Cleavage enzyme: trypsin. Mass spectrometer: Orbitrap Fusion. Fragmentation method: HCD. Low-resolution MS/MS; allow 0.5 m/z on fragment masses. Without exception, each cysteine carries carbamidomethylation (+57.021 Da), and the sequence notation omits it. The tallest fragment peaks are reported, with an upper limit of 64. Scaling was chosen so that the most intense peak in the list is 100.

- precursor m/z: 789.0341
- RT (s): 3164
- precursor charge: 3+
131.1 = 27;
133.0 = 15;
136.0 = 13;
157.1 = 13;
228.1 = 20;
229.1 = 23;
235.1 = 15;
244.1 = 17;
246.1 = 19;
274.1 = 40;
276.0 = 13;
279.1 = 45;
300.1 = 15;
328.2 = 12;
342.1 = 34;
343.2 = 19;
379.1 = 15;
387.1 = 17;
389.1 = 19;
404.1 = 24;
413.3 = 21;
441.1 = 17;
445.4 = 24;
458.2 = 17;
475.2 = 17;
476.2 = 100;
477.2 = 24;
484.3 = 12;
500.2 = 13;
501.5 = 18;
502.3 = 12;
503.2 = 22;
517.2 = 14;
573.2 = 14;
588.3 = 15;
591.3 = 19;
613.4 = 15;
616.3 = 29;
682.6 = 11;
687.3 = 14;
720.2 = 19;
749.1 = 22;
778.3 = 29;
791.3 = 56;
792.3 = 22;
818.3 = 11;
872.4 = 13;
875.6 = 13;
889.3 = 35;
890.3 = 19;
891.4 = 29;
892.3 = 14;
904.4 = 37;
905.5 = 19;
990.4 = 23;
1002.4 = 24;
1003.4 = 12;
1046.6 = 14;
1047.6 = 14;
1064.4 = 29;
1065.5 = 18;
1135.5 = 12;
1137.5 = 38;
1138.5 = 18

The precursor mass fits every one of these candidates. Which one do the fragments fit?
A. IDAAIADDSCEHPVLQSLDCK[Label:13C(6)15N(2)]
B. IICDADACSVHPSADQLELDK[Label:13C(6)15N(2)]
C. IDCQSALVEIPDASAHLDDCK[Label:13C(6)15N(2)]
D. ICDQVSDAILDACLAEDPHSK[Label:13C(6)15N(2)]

Answer: D
Ion types: b and y; matched: 6 for A, 6 for B, 4 for C and 18 for D.

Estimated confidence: 0.99
Ions assigned:
379.1  y3
476.2  y4
591.3  y5
720.2  y6
791.3  y7
904.4  y8
1064.4  y9
1135.5  y10
682.6  y12²⁺
875.6  y16²⁺
1046.6  y19²⁺
274.1  b2
389.1  b3
517.2  b4
616.3  b5
818.3  b7
889.3  b8
1002.4  b9
458.2  y4-H2O
573.2  y5-H2O
500.2  b4-NH3
246.1  a2
588.3  a5
477.2  y4 isotope
792.3  y7 isotope
890.3  b8 isotope
905.5  y8 isotope
1003.4  b9 isotope
1065.5  y9 isotope